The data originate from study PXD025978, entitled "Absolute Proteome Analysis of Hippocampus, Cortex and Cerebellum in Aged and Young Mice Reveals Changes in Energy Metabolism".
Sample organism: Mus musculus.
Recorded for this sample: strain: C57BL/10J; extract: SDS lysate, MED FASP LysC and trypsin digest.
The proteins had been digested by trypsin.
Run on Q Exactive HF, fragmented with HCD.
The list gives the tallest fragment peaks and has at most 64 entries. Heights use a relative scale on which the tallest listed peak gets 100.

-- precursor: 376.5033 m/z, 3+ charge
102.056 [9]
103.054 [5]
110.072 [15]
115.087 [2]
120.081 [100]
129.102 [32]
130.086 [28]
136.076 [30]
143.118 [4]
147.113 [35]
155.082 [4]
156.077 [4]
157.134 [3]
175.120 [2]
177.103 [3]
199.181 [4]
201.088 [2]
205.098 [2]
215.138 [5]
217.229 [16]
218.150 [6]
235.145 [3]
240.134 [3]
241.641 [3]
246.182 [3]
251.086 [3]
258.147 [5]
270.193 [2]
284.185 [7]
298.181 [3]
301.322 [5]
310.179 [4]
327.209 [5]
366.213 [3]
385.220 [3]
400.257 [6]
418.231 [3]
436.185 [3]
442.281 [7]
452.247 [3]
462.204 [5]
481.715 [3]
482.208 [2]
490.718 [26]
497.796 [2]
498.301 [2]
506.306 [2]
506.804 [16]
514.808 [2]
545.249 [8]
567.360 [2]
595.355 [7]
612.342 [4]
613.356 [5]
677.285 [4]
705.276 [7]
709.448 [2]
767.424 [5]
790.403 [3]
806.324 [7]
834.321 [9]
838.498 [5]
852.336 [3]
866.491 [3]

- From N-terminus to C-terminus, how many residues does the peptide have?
  Residues: 10.

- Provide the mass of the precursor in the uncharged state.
  Applying (m/z − 1.00728) × 3 yields 1126.488 Da.

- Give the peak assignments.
  147.113  y1
436.185  y4
462.204  y8^2+
490.718  y9^2+
205.098  b2
852.336  b8
129.102  y1-18
130.086  y1-17
258.147  y2-18
481.715  y9-18^2+
482.208  y9-17^2+
177.103  a2
270.193  int(IR)
102.056  imm(E)
120.081  imm(F)

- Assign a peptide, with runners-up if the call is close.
  FGIRCDGCEK
Posterior probability: 98%

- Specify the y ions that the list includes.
  y1, y4, y8 and y9.

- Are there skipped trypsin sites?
  Count: 1. Location: after R4.

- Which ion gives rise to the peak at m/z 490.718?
  The signal at m/z 490.718 corresponds to y9^2+, namely the last 9 residues (GIRCDGCEK), charge 2+.

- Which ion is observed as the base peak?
  m/z 120.081 is labelled imm(F), which refers to the immonium ion of phenylalanine.